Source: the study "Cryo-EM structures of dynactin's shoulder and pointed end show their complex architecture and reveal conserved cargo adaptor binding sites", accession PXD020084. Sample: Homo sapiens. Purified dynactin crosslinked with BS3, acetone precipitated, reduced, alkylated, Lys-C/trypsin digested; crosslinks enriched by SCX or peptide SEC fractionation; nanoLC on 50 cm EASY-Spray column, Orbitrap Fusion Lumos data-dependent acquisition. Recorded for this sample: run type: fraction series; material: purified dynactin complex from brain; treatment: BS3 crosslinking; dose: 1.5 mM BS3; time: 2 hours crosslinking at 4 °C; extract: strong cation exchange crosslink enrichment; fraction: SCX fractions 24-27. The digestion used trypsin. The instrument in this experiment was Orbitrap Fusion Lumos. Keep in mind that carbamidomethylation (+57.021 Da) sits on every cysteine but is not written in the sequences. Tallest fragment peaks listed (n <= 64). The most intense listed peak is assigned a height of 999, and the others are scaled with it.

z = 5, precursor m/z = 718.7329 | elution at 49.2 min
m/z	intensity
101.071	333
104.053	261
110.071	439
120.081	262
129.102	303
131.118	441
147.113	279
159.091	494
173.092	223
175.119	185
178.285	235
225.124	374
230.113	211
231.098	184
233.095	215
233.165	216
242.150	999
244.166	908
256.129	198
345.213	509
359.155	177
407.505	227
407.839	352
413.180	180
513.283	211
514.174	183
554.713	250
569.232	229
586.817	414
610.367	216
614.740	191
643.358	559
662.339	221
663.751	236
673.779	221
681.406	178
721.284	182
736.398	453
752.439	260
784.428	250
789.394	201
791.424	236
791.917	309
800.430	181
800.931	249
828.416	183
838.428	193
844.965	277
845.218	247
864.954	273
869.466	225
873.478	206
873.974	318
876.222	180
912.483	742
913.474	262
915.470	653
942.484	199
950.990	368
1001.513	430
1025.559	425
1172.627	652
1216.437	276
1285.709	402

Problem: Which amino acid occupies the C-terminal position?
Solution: The residue is lysine (K).

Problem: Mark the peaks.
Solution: y(1) at 147.113, y(2) at 244.166, y(3) at 345.213, y(5) at 610.367, y(6) at 681.406, y(7) at 752.439, y(9) at 1025.559, y(9)^2+ at 513.283, y(10) at 1172.627, y(10)^2+ at 586.817, y(11) at 1285.709, y(11)^2+ at 643.358, y(12)^2+ at 736.398, y(13)^2+ at 800.430, y(14)^2+ at 864.954, y(15)^2+ at 915.470, y(16)^2+ at 950.990, y(17)^2+ at 1001.513, b(2) at 242.150, b(10)^2+ at 614.740, y(1)-18 at 129.102, y(13)-18^2+ at 791.424, y(13)-17^2+ at 791.917, y(16)-17^2+ at 942.484, b(2)-17 at 225.124, int TA at 173.092, int TQ at 230.113, int TE at 231.098, int MT at 233.095, int TEQ at 359.155, int SECH at 514.174, imm Q at 101.071, imm M at 104.053, imm H at 110.071, imm F at 120.081, imm W at 159.091, y(13)^2+ isotope at 800.931

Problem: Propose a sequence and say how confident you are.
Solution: LQSECHPDTCTQMTATEQWIFLCAAHKTPK (prob. 99%)

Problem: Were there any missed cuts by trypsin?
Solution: 1, C-terminal to K27.

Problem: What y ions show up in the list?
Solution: y1, y2, y3, y5, y6, y7, y9, y10, y11, y12, y13, y14, y15, y16 and y17.